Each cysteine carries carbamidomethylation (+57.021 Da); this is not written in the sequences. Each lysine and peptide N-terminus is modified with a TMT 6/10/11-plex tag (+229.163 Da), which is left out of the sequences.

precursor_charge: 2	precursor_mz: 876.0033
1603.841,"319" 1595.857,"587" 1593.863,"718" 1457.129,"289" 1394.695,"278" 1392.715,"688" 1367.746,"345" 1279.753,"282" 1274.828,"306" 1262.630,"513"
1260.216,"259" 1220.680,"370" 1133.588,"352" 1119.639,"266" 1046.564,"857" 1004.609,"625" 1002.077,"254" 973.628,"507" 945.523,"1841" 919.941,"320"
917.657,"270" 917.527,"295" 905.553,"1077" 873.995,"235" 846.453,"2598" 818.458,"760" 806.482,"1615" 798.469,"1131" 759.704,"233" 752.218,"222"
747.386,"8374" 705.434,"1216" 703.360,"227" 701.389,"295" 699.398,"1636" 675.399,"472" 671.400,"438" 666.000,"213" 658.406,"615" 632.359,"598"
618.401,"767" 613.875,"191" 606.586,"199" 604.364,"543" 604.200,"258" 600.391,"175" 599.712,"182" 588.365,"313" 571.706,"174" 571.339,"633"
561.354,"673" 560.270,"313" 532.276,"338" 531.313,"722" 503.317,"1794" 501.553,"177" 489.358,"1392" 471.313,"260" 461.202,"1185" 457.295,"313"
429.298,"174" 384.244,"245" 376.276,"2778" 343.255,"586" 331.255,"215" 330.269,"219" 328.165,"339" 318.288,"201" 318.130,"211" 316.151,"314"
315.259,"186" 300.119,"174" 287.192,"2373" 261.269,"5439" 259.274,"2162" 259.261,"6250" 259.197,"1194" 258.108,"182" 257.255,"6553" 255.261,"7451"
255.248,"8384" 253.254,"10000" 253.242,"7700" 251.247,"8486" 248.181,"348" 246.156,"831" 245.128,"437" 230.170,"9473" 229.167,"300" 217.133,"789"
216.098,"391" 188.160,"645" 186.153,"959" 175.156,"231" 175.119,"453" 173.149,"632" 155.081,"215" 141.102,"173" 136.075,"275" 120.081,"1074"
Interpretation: GPFTDVVTSELK
Confidence: 0.99
Modified residues: only the fixed ones; Elemental formula: C74[13C]8H133N15[15N]2O24; Mass error: +0.1 ppm; Bond coverage: 11 of 11; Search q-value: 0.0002; Observed mass: 1749.992 Da
Assigned peaks: 376.276: y1, 489.358: y2, 618.401: y3, 705.434: y4, 806.482: y5, 905.553: y6, 1004.609: y7, 1119.639: y8, 1220.680: y9, 1367.746: y10, 287.192: b1, 384.244: b2, 531.313: b3, 632.359: b4, 747.386: b5, 846.453: b6, 945.523: b7, 1046.564: b8, 1133.588: b9, 1262.630: b10, 600.391: y3-18, 259.197: a1, 503.317: a3, 604.364: a4, 818.458: a6, 917.527: a7, 300.119: internal TSE-18, 316.151: internal TDV, 318.130: internal TSE, 461.202: internal PFTD, 560.270: internal PFTDV, 120.081: immonium F, 230.170: cleaved tag

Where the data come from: Taxon: Mytilus galloprovincialis. Sample details: material: oocytes; multiplexed conditions: seawater control, DMSO 1.5 M, ethylene glycol 1.5 M, each cryoprotectant with flash freezing or monitored slow freezing; fraction: 5. The peptides come from proteins digested with trypsin. Instrument = LTQ Orbitrap Elite.